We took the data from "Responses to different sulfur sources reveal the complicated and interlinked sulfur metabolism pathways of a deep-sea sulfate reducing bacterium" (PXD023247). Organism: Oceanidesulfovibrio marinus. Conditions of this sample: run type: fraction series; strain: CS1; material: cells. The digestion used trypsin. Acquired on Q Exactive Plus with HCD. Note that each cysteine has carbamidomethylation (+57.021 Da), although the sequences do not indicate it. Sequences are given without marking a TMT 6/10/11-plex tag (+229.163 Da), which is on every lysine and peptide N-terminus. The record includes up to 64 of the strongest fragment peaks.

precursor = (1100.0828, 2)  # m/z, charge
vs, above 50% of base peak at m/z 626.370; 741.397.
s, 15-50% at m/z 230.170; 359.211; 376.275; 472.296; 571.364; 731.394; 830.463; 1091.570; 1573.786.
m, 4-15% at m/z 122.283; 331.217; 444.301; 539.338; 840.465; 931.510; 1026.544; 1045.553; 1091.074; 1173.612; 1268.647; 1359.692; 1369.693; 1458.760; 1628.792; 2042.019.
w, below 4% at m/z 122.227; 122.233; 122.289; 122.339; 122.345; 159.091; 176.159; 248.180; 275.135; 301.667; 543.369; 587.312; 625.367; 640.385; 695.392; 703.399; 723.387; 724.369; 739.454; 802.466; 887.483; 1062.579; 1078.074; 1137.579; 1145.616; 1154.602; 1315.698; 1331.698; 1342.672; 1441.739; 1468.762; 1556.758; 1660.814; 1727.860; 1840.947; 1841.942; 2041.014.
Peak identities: 376.275 y1 +K; 539.338 y2 +Y; 626.370 y3 +S; 741.397 y4 +N(deam); 840.465 y5 +V; 1026.544 y6 +W; 1154.602 y7 +Q; 1268.647 y8 +N; 1369.693 y9 +T; 1468.762 y10 +V; 1628.792 y11 +C; 1727.860 y12 +V; 1840.947 y13 +I; 359.211 b1 +E; 472.296 b2 +I; 571.364 b3 +V; 731.394 b4 +C; 830.463 b5 +V; 931.510 b6 +T; 1045.553 b7 +N; 1173.612 b8 +Q; 1359.692 b9 +W; 1458.760 b10 +V; 1573.786 b11 +N(deam); 1660.814 b12 +S; 723.387 y4-H2O; 724.369 y4-NH3; 1137.579 y7-NH3; 1342.672 b9-NH3; 1441.739 b10-NH3; 1556.758 b11-NH3; 331.217 a1; 444.301 a2; 543.369 a3; 703.399 a4; 802.466 a5; 1145.616 a8; 1331.698 a9; 1091.074 precursor-H2O++; 1091.570 precursor-NH3++; 159.091 W immonium; 230.170 tag ion; 1841.942 y13 M+1
Rank 1: EIVCVTNQWVN(deam)SYK
Est. probability: 0.99
Mods: deamidation on N11
Formula: C93[13C]8H157N21[15N]2O29S
Mass error: +2.9 ppm
Share of listed intensity explained: 91%
Bonds covered: 13 of 13
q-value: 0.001
Protein match: Glutamine synthetase (DQK91_03950, A0A6P1ZJN8)
Protein's organism: Oceanidesulfovibrio marinus
Observed mass: 2198.151 Da
Order taken from the database: none